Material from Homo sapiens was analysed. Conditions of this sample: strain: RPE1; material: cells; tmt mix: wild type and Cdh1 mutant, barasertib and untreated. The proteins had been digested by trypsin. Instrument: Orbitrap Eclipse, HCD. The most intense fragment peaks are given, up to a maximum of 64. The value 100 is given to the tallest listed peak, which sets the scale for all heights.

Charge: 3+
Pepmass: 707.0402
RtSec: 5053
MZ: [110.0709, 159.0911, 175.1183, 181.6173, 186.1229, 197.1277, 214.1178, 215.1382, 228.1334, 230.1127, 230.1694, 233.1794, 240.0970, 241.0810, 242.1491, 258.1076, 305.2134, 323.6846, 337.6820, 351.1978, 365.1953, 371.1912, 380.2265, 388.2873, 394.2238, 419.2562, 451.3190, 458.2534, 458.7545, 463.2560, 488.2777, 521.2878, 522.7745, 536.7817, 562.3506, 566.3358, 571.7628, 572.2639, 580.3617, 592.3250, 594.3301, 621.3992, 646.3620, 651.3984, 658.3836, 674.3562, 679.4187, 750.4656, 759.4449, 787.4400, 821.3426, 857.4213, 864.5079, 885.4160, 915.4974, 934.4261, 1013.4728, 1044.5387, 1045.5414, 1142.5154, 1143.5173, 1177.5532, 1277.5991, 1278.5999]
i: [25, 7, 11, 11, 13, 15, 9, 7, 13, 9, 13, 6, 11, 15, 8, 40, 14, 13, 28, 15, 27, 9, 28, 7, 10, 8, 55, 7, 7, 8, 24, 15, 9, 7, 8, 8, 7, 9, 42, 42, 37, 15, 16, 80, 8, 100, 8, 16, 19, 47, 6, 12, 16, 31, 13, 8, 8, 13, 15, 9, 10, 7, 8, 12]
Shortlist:
1. [TMTpro]-GGS[Phospho]WIQEINVAEK[TMTpro], probability 0.99
Modifications: a TMTpro tag on the N-terminus, phosphorylation on S3 and a TMTpro tag on K13 | Chemical formula: C79[13C]14H150N19[15N]4O30P | Theoretical neutral mass: 2118.1008 Da | Mass error: -0.9 ppm | Bonds covered: 9 of 12 | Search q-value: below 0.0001 | Protein's organism: Homo sapiens | Residues whose order the peaks leave open: G1-G2, S3-I5
Annotation:
y1	451.32
y2	580.36
y3	651.40
y4	750.47
y5	864.51
b2	419.26
b5	885.42
b6	1013.47
b7	1142.52
y2-H2O	562.35
b3-H3PO4	488.28
b4-H3PO4	674.36
b5-H3PO4	787.44
b6-H3PO4	915.50
b7-H3PO4	1044.54
a5	857.42
NV-CO internal	186.12
NV internal	214.12
IN internal	228.13
QE-CO internal	230.11
QE-H2O internal	240.10
IQ internal	242.15
QE internal	258.11
IQE internal	371.19
imm. W	159.09
tag ion	305.21
b7-H3PO4 13C	1045.54
b7 13C	1143.52